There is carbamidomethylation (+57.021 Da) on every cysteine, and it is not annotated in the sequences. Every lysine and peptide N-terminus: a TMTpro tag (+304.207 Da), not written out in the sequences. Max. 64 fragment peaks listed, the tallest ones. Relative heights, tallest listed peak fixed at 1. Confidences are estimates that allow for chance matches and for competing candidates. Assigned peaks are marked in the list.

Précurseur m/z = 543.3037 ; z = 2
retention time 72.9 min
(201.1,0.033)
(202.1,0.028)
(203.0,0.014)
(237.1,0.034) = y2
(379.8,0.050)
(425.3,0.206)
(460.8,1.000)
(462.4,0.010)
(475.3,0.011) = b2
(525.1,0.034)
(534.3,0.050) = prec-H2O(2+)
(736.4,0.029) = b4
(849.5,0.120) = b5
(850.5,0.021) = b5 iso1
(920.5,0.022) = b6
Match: AVTCIAF
Conf.: 0.90
Runners-up: none found
Mods: only the fixed ones
Bonds covered: 4 of 6
Protein match: Echinoderm microtubule-associated protein-like 1 (EML1, O00423)
Location: 327-333
Taxon: Homo sapiens
Neutral mass: 1084.593 Da
Cleavage: one end was not made by the enzyme

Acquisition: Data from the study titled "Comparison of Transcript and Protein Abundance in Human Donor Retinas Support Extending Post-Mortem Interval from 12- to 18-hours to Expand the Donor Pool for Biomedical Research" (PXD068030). Source species: Homo sapiens. Sample details: material: retina (macular punch inferior to fovea); mixed in multiplex: post-mortem interval 12 h and 18 h, 7 donors; fraction: high pH fraction 24% acetonitrile. Cleaved with trypsin. Setup: Orbitrap Eclipse, CID. Expect fragment mass errors of up to 0.5 m/z.